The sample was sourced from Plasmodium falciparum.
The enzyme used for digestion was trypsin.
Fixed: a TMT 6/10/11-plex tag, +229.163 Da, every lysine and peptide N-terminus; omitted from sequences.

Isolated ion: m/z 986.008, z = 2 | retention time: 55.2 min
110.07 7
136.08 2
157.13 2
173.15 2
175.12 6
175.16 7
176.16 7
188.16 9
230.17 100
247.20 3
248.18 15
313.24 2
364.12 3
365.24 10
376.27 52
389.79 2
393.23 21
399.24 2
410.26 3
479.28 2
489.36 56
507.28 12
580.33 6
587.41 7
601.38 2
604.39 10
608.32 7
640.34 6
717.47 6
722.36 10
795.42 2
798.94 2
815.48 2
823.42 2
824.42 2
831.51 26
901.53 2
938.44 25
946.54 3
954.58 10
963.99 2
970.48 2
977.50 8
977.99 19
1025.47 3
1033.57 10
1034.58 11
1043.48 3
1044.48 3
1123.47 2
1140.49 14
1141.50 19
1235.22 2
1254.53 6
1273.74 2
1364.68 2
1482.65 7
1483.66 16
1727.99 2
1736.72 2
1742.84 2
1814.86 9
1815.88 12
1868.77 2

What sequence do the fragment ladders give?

Precursor m/z = 986.008, charge = 2+, neutral mass = 1970.001 Da.

In the y series, reading runs from the C-terminus and begins at water plus a proton (19.018):
y1 376.27: +357.25 = K(+229.16)
y2 489.36: +113.09 = L/I
y3 604.39: +115.03 = D
y4 717.47: +113.08 = L/I
y5 831.51: +114.04 = N
y6 946.54: +115.03 = maybe D
y7 1033.57: +87.03 = S
MH+ - last y ion: 937.44 = a gap, not read here

b ladder, starting at 1.007 for a proton, read from the N-terminus:
b1 393.23: +392.22 = Y with the terminal +229.16
b2 507.28: +114.05 = N
b3 608.32: +101.04 = T
b4 722.36: +114.04 = N
b5 823.42: +101.06 = T
b6 938.44: +115.02 = D
b7 1025.47: +87.03 = S
b8 1140.49: +115.02 = maybe D
b9 1254.53: +114.04 = N
b11 1482.65: +228.12 = perhaps D + L/I, or E + V (order unknown)
Between the last b ion and the whole peptide (MH+ - H2O): 470.35 = perhaps K(+229.16) + L/I (order unknown)

Result: YNTNTDS<115.02>NLDLK, incomplete where a mass is shown. Mass does not tell L from I, so L stands for either.

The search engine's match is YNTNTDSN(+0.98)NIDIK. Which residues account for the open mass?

115.02 = N(+0.98) (calculated 115.027)
The whole peptide comes to 1970.000 Da, against 1970.001 measured.

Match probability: 0.99
Interpreted peaks: 230.17 (whole tag), 489.36 (y2), 376.27 (y1), 831.51 (y5), 938.44 (b6), 393.23 (b1), 1141.50 (b8 isotope), 1140.49 (b8), 507.28 (b2), 1034.58 (y7 isotope), 1033.57 (y7), 604.39 (y3), 365.24 (a1), 722.36 (b4), 977.50 (precursor-NH3²⁺), 1482.65 (b11), 608.32 (b3), 1254.53 (b9), 580.33 (a3), 717.47 (y4), 946.54 (y6), 1025.47 (b7), 479.28 (a2), 136.08 (Imm-Y), 824.42 (b5 isotope), 1123.47 (b8-NH3), 823.42 (b5), 795.42 (a5)